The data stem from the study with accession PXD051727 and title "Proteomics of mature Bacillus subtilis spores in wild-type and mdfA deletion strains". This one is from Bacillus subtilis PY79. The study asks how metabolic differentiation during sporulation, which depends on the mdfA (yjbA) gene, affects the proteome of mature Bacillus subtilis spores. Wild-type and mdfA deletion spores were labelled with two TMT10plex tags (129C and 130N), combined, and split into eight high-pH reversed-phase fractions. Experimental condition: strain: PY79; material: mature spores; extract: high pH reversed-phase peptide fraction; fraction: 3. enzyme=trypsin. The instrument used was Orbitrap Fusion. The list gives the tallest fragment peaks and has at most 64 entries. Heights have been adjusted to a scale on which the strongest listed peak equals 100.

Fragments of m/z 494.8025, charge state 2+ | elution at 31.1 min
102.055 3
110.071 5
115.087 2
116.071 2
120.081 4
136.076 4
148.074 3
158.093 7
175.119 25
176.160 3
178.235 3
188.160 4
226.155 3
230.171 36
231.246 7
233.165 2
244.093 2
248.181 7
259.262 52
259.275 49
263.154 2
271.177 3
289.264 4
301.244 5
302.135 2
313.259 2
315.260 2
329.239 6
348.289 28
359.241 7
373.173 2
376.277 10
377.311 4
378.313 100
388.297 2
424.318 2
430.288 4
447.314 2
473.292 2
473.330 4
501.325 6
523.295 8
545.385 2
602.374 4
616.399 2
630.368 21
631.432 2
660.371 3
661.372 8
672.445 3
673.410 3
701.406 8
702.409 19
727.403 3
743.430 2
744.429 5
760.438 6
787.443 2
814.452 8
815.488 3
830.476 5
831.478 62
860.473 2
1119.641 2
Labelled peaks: {"102.055": "Imm-E", "158.093": "y1-NH3", "175.119": "y1", "230.171": "intact tag", "271.177": "y2-NH3", "301.244": "a1", "329.239": "b1", "359.241": "y3", "430.288": "b2", "473.330": "a3", "501.325": "b3", "602.374": "a4", "630.368": "b4", "660.371": "y6", "673.410": "a5", "701.406": "b5"}
Interpretation: (+229.16)-VTAEALR
Est. probability: 99%
Formula: C40[13C]4H78N11[15N]O13
Bond coverage: 6 of 6
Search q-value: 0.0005
Protein: Uncharacterized protein YjjA (yjjA, O34394)
Residues whose order the peaks leave open: none